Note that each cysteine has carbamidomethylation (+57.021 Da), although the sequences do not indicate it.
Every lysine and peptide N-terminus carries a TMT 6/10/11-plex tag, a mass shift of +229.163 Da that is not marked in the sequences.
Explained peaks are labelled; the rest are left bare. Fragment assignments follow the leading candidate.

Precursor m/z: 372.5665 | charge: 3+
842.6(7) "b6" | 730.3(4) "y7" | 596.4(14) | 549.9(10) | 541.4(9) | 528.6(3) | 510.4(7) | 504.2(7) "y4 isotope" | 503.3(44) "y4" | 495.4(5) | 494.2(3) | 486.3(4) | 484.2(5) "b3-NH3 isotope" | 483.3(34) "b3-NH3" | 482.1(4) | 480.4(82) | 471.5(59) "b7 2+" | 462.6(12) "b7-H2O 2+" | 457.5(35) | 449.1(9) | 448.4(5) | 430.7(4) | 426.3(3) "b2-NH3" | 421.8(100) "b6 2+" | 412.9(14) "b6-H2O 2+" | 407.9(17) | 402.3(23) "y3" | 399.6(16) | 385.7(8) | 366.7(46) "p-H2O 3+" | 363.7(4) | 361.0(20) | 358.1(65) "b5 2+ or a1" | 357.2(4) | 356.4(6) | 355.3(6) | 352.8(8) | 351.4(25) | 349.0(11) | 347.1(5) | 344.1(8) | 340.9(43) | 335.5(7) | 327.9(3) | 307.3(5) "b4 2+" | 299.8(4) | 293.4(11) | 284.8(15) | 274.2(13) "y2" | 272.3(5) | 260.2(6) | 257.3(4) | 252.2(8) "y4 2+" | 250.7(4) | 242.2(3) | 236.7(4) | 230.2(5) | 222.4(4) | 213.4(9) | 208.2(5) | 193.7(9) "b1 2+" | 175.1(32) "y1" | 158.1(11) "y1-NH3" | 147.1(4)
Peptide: RGGITQVR
Estimated confidence: secure, 99%
Explained intensity: 52%
Protein: 40S ribosomal protein S28 (PAPYR_5970, A0ABQ8UGA9)
Organism: Paratrimastix pyriformis
Cleavage: one end was not made by the enzyme
Stretches of unproven order: G2-I4

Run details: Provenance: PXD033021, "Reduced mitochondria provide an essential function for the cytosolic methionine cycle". The sample is from Paratrimastix pyriformis. The sample: material: cells; tmt channels: differential centrifugation subcellular fractions (LOPIT). The digestion used trypsin. Instrument: Orbitrap Fusion (fragmentation by CID). Fragment masses are of low resolution, good to about 0.5 m/z.